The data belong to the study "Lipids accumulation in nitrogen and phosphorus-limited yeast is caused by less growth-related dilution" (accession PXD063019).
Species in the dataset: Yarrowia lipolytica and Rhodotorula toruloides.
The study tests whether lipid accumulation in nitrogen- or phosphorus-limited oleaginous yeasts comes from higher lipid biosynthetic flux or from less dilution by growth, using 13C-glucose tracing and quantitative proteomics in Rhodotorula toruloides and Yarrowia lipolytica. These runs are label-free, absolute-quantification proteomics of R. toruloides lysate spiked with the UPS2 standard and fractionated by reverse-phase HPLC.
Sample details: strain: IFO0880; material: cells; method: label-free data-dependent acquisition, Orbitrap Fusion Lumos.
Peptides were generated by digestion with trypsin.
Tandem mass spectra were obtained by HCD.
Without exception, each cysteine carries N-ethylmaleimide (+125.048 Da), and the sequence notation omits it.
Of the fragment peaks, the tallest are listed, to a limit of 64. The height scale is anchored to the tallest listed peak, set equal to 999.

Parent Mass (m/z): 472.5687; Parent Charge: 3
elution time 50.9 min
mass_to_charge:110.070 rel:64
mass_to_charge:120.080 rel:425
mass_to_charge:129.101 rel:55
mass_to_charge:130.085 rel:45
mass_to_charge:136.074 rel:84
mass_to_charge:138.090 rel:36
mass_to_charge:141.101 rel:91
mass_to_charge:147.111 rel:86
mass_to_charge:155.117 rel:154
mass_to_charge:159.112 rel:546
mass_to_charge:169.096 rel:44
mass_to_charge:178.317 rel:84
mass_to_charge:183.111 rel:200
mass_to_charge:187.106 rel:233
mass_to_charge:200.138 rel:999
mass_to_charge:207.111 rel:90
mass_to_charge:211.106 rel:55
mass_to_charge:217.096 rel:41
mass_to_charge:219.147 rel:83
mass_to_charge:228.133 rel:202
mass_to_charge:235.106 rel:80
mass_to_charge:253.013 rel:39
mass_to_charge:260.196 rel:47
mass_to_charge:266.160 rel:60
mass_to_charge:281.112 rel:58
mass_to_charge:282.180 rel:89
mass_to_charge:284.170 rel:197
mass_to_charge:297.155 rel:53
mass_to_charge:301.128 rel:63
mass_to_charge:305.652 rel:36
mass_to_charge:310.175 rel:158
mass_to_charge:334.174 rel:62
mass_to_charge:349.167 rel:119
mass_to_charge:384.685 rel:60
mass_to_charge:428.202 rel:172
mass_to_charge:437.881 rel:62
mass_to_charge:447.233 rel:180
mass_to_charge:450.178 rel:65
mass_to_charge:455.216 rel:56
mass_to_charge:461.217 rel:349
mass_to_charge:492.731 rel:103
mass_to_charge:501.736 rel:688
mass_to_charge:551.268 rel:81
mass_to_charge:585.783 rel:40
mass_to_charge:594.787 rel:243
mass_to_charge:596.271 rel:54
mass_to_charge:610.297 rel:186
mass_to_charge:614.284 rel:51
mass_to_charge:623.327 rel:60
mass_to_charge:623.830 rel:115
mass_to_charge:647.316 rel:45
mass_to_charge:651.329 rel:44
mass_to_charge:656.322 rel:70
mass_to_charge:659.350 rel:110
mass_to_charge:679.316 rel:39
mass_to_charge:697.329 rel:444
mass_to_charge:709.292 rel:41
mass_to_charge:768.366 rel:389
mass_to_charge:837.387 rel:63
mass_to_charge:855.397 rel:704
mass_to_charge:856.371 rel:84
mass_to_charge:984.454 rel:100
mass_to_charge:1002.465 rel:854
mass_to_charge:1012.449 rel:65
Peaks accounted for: 110.070 [H immonium] | 120.080 [F immonium] | 129.101 [y1-H2O] | 130.085 [y1-NH3] | 136.074 [Y immonium] | 147.111 [y1] | 159.112 [internal-SV-CO] | 169.096 [internal-SV-H2O] | 187.106 [internal-SV] | 200.138 [a2] | 207.111 [internal-FS-CO] | 211.106 [b2-NH3] | 217.096 [internal-FS-H2O] | 228.133 [b2] | 235.106 [internal-FS] | 266.160 [y2-H2O] | 284.170 [y2] | 297.155 [b3-H2O] | 301.128 [internal-YH] | 305.652 [y4 2+] | 334.174 [internal-SVF] | 349.167 [y5 2+] | 384.685 [y6 2+] | 428.202 [y7 2+] | 447.233 [y3] | 492.731 [y8-H2O 2+] | 501.736 [y8 2+] | 551.268 [y9 2+] | 585.783 [y10-H2O 2+] | 594.787 [y10 2+] | 610.297 [y4] | 651.329 [y11 2+] | 679.316 [y5-H2O] | 697.329 [y5] | 768.366 [y6] | 837.387 [y7-H2O] | 855.397 [y7] | 984.454 [y8-H2O] | 1002.465 [y8]
Call: NLSVFSASYYHK 99%
Formula: C66H94N16O19
Calculated mass: 1414.6881 Da
Error: -2.7 ppm
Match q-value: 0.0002
Termini: one end was not made by the enzyme
Stretches of unproven order: none